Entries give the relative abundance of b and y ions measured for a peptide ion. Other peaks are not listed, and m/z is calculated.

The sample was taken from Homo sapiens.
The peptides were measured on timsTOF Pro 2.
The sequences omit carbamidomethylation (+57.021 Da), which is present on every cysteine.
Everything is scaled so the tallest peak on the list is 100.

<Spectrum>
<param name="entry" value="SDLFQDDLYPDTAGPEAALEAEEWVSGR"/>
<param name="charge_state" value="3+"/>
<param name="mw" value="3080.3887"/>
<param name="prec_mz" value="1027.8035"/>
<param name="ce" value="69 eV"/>
<mz_array>232.140 316.150 319.172 418.241 463.219 588.288 591.277 604.320 706.304 733.363 772.373 800.884 821.331 862.405 933.442 934.415 992.966 1062.485 1074.498 1097.479 1175.569 1194.531 1246.606 1309.558 1317.643 1446.686 1481.643 1543.739 1600.760 1671.797</mz_array>
<intensity_array>57 37 55 82 43 71 27 44 8 32 36 100 8 57 77 16 49 40 47 58 30 40 46 22 17 41 46 8 46 28</intensity_array>
<ion>"y2" "b3" "y3" "y4" "b4" "y10^2" "b5" "y5" "b6" "y6" "y14^2" "y15^2" "b7" "y7" "y8" "b8" "y19^2" "y9" "y20^2" "b9" "y10" "b10" "y11" "b11" "y12" "y13" "b13" "y14" "y15" "y16"</ion>
</Spectrum>

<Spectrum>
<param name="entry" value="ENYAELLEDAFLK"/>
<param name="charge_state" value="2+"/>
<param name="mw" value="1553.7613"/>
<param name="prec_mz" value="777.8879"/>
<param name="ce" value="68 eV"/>
<mz_array>244.093 478.302 593.329 720.320 722.372 835.456 1077.583 1148.620</mz_array>
<intensity_array>77 43 100 28 42 57 94 72</intensity_array>
<ion>"b2" "y4" "y5" "b6" "y6" "y7" "y9" "y10"</ion>
</Spectrum>

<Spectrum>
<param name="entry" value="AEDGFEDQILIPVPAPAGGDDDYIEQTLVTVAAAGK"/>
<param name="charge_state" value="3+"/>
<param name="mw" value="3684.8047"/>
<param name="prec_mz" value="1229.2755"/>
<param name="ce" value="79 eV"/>
<mz_array>275.171 346.208 373.135 417.246 516.314 520.204 617.362 764.273 829.514 892.332 930.562 1005.416 1046.016 1058.620 1118.500 1228.121 1231.584 1341.205 1427.705 1595.795</mz_array>
<intensity_array>62 89 13 100 27 63 65 68 51 12 68 13 39 28 28 38 43 80 60 12</intensity_array>
<ion>"y3" "y4" "b4" "y5" "y6" "b5" "y7" "b7" "y9" "b8" "y10" "b9" "y21^2" "y11" "b10" "y25^2" "b11" "y27^2" "b13" "b15"</ion>
</Spectrum>

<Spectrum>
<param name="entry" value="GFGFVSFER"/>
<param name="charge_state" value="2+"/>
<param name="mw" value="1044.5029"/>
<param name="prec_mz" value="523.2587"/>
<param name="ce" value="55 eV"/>
<mz_array>205.097 451.230 508.255 538.262 637.330 784.399 841.420</mz_array>
<intensity_array>74 28 86 100 53 70 66</intensity_array>
<ion>"b2" "y3" "b5" "y4" "y5" "y6" "y7"</ion>
</Spectrum>

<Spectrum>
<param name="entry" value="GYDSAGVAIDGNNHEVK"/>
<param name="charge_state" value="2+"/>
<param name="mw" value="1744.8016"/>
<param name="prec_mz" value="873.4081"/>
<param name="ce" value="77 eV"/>
<mz_array>221.092 336.119 423.151 494.188 551.210 626.326 740.369 797.390 912.417 1025.501 1096.538 1252.628 1323.665 1371.592 1410.697 1500.635 1525.724 1599.703</mz_array>
<intensity_array>79 100 64 17 94 35 68 71 88 33 82 62 56 33 35 14 14 30</intensity_array>
<ion>"b2" "b3" "b4" "b5" "b6" "y5" "y6" "y7" "y8" "y9" "y10" "y12" "y13" "b14" "y14" "b15" "y15" "b16"</ion>
</Spectrum>

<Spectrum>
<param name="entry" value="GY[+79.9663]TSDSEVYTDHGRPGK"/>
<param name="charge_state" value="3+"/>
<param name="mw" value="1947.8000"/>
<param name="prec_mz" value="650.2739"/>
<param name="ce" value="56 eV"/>
<mz_array>204.134 301.187 326.188 383.701 402.106 434.225 457.288 489.138 514.310 515.757 565.291 604.165 629.812 651.369 673.328 691.197 730.842 766.395 774.358 824.882 867.443 873.344 1030.506 1129.575 1258.617 1345.650 1460.676</mz_array>
<intensity_array>20 30 20 35 2 26 18 7 42 15 34 17 11 100 26 13 15 25 13 13 49 11 41 19 6 13 7</intensity_array>
<ion>"y2" "y3" "y6^2" "y7^2" "b3" "y8^2" "y4" "b4" "y5" "y9^2" "y10^2" "b5" "y11^2" "y6" "y12^2" "b6" "y13^2" "y7" "y14^2" "y15^2" "y8" "b15^2" "y9" "y10" "y11" "y12" "y13"</ion>
</Spectrum>

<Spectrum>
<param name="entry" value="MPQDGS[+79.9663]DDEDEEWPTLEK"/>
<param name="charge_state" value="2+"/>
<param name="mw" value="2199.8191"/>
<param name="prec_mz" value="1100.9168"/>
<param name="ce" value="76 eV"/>
<mz_array>276.155 357.159 389.239 472.186 490.287 529.208 587.340 696.206 773.419 811.233 902.462 926.260 1031.504 1146.531 1170.329 1275.574 1299.372 1390.601 1428.414 1505.628 1614.494 1729.648 1812.594 1844.675 1925.678 1972.733</mz_array>
<intensity_array>34 15 33 13 19 15 100 8 22 24 15 4 8 7 3 7 18 3 12 6 11 18 14 10 19 11</intensity_array>
<ion>"y2" "b3" "y3" "b4" "y4" "b5" "y5" "b6" "y6" "b7" "y7" "b8" "y8" "y9" "b10" "y10" "b11" "y11" "b12" "y12" "b13" "y14" "b15" "y15" "b16" "y16"</ion>
</Spectrum>

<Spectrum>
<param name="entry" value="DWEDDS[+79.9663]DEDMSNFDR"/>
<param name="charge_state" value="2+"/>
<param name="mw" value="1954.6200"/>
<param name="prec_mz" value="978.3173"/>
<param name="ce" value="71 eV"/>
<mz_array>175.119 290.146 302.114 431.156 437.214 546.183 551.257 638.289 661.210 769.330 828.208 884.357 943.235 1013.399 1072.278 1128.426 1187.305 1295.425 1318.345 1405.377 1410.452 1519.420 1525.479 1654.521 1840.600</mz_array>
<intensity_array>19 38 64 31 38 19 60 100 15 94 6 53 11 28 2 15 19 18 15 8 19 11 26 32 3</intensity_array>
<ion>"y1" "y2" "b2" "b3" "y3" "b4" "y4" "y5" "b5" "y6" "b6" "y7" "b7" "y8" "b8" "y9" "b9" "y10" "b10" "b11" "y11" "b12" "y12" "y13" "y14"</ion>
</Spectrum>

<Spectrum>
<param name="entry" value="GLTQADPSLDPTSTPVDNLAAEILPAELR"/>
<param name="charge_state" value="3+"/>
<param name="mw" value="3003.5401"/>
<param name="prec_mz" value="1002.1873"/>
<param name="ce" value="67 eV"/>
<mz_array>288.203 400.219 406.255 471.256 585.336 586.283 598.356 698.420 811.504 883.452 940.546 998.479 1004.042 1011.583 1082.620 1196.579 1384.659 1620.896</mz_array>
<intensity_array>67 71 75 85 100 71 79 71 68 99 100 25 77 60 91 51 73 48</intensity_array>
<ion>"y2" "b4" "y7^2" "b5" "y5" "b6" "y11^2" "y6" "y7" "b9" "y8" "b10" "y19^2" "y9" "y10" "b12" "b14" "y15"</ion>
</Spectrum>